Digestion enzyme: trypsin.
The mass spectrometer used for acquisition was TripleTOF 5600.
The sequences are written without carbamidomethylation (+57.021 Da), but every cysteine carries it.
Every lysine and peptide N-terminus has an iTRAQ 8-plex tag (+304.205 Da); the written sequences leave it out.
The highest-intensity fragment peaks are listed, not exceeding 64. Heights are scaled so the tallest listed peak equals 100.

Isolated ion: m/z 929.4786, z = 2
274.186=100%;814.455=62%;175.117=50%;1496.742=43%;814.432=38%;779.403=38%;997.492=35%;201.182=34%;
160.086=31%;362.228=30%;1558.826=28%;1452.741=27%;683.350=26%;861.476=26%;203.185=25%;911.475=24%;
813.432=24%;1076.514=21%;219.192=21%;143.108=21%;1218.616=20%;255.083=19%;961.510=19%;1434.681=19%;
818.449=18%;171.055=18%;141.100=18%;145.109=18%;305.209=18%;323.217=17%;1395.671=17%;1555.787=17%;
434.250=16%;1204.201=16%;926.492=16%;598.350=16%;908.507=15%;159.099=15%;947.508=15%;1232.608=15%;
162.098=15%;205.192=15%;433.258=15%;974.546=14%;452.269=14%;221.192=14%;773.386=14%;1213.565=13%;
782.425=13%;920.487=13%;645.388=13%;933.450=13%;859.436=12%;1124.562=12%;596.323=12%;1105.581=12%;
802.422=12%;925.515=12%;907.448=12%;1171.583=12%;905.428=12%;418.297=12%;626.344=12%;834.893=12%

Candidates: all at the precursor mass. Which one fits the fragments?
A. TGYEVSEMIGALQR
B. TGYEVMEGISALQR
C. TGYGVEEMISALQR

Candidate C. Counting the matched b and y ions gives 6 for A, 7 for B and 11 for C.

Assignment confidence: secure
Peak identities: 175.117 [y(1)], 1452.741 [y(13)], 683.350 [b(4)], 911.475 [b(6)], 1076.514 [y(9)], 1434.681 [y(13)-H2O], 818.449 [y(7)], 305.209 [intact tag], 1395.671 [y(12)], 1555.787 [b(12)], 598.350 [a(3)], 947.508 [y(8)], 1232.608 [y(11)], 782.425 [b(5)], 920.487 [prec-H2O^2], 1171.583 [b(8)], 626.344 [b(3)]